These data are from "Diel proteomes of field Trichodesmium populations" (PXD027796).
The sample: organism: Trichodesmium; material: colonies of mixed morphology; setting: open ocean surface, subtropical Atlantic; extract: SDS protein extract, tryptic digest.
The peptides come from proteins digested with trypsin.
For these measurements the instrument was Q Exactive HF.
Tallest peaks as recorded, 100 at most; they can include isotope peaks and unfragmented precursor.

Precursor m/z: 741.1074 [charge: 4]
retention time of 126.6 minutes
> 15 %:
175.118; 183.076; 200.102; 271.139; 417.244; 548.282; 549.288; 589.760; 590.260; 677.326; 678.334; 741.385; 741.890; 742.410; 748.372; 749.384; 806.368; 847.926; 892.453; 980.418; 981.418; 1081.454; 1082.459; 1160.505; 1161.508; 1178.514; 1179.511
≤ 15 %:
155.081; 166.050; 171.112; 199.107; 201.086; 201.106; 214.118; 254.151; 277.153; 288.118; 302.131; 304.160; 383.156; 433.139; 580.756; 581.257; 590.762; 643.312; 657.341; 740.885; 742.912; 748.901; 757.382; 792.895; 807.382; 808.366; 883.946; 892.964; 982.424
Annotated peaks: y1+ (175.118), y2+ (304.160), y3+ (417.244), y4+ (548.282), y5+ (677.326), y6+ (806.368), y7+ (980.418), y8+ (1081.454), y9+ (1178.514), y9++ (589.760), b2+ (200.102), b3+ (271.139), b12++ (643.312), b17++ (892.453), y9-H2O+ (1160.505), y9-H2O++ (580.756), b2-NH3+ (183.076), b4-NH3+ (383.156), b16-H2O++ (847.926), internal PT-CO (171.112), internal PT (199.107), internal AE (201.086), internal NV (214.118), internal YL (277.153), internal ETG (288.118), internal AET (302.131), internal C[Propionamide]EE (433.139), b2+ M+1 (201.106), y4+ M+1 (549.288), y9-H2O++ M+1 (581.257), y5+ M+1 (678.334), y7+ M+1 (981.418), y7+ M+2 (982.424), y8+ M+1 (1082.459), y9-H2O+ M+1 (1161.508), y9+ M+1 (1179.511)
Ranked matches:
1) AQAETGEIKGHYLNVTAPTC[Propionamide]EEMLER (40%)
2) none of these (60%)
Precursor neutral mass: 2960.400 Da